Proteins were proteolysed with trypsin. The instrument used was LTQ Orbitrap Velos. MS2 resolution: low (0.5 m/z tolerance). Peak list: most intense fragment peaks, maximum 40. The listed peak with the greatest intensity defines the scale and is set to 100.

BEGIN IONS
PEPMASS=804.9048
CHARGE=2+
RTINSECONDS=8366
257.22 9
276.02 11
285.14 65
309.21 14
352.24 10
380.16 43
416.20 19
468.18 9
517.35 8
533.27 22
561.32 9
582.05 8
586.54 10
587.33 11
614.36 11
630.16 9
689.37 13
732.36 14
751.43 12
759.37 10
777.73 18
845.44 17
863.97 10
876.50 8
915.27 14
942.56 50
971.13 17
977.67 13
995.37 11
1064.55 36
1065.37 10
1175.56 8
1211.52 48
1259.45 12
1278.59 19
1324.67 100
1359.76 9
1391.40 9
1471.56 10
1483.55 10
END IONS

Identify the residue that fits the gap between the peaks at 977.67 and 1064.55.
Between the peaks lies a gap of 86.88, matching serine (S), for which the residue mass is 87.03.

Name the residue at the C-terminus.
That is lysine (K).

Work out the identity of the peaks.
y5 533.27; y8 +LDD 876.50; y9 +T 977.67; y10 +S 1064.55; y11 +F 1211.52; y12 +L 1324.67; b2 +HF 285.14; b11 1278.59; b3-H2O 380.16; b5-H2O 614.36; a2 257.22; a4 517.35; y10 iso1 1065.37

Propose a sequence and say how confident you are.
HFLFSTLDDSDIAK, probability 99%

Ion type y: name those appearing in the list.
y5, y8, y9, y10, y11 and y12.

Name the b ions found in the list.
b2 and b11.

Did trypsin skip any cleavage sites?
No site was missed.

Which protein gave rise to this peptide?
Ubiquitin-related modifier 1 homolog (CGC21_26590, A0A504WWC4), residues 363 to 376; it is shared, with other genes numbering 3.